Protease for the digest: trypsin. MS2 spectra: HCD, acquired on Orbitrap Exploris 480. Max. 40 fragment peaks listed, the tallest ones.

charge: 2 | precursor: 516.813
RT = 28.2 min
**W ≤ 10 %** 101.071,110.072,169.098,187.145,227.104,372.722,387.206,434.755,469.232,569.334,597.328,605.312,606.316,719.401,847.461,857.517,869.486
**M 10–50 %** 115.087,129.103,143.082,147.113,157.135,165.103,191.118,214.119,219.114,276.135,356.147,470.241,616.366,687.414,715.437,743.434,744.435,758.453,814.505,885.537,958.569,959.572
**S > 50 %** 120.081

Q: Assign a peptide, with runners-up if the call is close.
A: {"FAVVEQLVK": "strong"}

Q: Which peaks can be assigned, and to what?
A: 147.113 (y1 +K), 616.366 (y5), 715.437 (y6 +V), 814.505 (y7 +V), 885.537 (y8 +A), 219.114 (b2 +FA), 129.103 (y1-H2O), 869.486 (b8-NH3), 191.118 (a2), 101.071 (immonium Q), 120.081 (immonium F)